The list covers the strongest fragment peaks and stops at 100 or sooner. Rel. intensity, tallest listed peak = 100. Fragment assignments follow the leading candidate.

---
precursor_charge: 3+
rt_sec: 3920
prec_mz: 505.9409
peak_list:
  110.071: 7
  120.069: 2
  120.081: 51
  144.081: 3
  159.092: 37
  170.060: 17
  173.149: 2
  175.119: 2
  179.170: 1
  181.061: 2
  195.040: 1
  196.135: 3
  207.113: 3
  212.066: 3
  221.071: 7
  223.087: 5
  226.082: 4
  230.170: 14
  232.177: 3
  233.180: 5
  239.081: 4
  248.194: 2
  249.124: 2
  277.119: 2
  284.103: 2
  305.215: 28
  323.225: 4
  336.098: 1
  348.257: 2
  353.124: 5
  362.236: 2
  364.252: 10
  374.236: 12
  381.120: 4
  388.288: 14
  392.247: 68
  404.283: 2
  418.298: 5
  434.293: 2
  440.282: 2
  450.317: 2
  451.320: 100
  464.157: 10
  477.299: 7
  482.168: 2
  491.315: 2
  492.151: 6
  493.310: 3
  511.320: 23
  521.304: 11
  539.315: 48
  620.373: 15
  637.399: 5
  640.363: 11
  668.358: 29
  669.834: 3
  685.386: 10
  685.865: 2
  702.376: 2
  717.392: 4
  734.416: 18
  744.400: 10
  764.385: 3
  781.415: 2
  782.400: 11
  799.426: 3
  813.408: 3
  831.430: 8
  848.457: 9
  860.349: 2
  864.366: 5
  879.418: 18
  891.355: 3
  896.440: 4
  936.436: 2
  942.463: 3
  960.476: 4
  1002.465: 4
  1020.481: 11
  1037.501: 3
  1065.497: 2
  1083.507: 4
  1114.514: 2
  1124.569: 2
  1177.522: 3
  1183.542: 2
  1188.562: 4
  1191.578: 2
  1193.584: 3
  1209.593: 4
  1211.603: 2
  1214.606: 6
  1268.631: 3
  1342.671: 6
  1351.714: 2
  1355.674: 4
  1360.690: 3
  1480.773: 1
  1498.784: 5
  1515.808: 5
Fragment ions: 451.320: y1, 637.399: y2, 734.416: y3, 848.457: y4, 1124.569: y6, 392.247: b1, 539.315: b2, 668.358: b3, 782.400: b4, 879.418: b5, 1065.497: b6, 434.293: y1-NH3, 620.373: y2-NH3, 717.392: y3-NH3, 831.430: y4-NH3, 960.476: y5-NH3, 521.304: b2-H2O, 764.385: b4-H2O, 364.252: a1, 511.320: a2, 640.363: a3, 1037.501: a6, 1515.808: precursor, 212.066: NN[Ammonia-loss] internal, 249.124: FE-CO internal, 277.119: FE internal, 284.103: N[Ammonia-loss]W internal, 120.081: immonium F, 159.092: immonium W, 305.215: whole tag
Putative IDs:
#1 [TMTpro]-SFENN[Ammonia-loss]WK[TMTpro]: likely, 75%
#2 other: long shot, 25%

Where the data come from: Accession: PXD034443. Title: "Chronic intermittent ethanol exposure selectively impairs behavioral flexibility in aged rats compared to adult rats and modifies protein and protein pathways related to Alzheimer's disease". Species sampled: Rattus norvegicus. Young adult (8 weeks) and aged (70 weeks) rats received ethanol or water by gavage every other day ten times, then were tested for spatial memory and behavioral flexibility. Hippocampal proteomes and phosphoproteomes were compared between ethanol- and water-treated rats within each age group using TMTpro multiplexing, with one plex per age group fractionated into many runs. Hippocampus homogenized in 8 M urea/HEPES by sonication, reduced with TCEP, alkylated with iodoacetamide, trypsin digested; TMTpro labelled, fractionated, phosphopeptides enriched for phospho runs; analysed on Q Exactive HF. Experimental condition: material: hippocampus; time: young adult (8 weeks old at start); tmt mix: ethanol gavage and water gavage rats; fraction: 7. Proteolysis was carried out with trypsin. Tandem mass spectra were obtained on Q Exactive HF.